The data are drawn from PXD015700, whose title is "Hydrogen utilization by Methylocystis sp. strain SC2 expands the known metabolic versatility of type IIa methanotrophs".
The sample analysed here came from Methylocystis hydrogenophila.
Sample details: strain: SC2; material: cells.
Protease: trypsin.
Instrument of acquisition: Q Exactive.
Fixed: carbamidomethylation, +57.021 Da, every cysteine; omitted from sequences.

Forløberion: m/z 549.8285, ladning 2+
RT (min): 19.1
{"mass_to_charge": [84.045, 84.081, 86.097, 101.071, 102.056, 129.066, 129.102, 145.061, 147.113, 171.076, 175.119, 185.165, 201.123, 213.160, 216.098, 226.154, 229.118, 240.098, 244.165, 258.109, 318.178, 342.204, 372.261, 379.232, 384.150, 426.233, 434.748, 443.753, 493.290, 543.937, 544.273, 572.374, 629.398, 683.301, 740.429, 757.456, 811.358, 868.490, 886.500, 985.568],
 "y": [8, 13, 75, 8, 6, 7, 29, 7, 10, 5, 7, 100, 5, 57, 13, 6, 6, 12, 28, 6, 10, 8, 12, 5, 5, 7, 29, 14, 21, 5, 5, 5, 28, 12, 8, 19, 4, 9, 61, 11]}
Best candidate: IVEQGSIKPK
Match confidence: 99%
Formula: C49H87N13O15; Calculated mass: 1097.6445 Da; Mass error: -1.8 ppm; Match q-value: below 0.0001; Measured neutral mass: 1097.642 Da; Residues the ladder does not order: S6-I7
Peak annotations: 147.113 -> y1, 244.165 -> y2, 372.261 -> y3, 572.374 -> y5, 629.398 -> y6, 757.456 -> y7, 379.232 -> y7++, 886.500 -> y8, 443.753 -> y8++, 985.568 -> y9, 493.290 -> y9++, 213.160 -> b2, 342.204 -> b3, 129.102 -> y1-H2O, 226.154 -> y2-H2O, 740.429 -> y7-NH3, 868.490 -> y8-H2O, 434.748 -> y8-H2O++, 185.165 -> a2, 145.061 -> int(GS), 201.123 -> int(SI), 229.118 -> int(VE), 240.098 -> int(EQ-H2O), 258.109 -> int(EQ), 84.045 -> imm. E-H2O, 84.081 -> imm. K-NH3, 86.097 -> imm. L/I, 101.071 -> imm. Q, 102.056 -> imm. E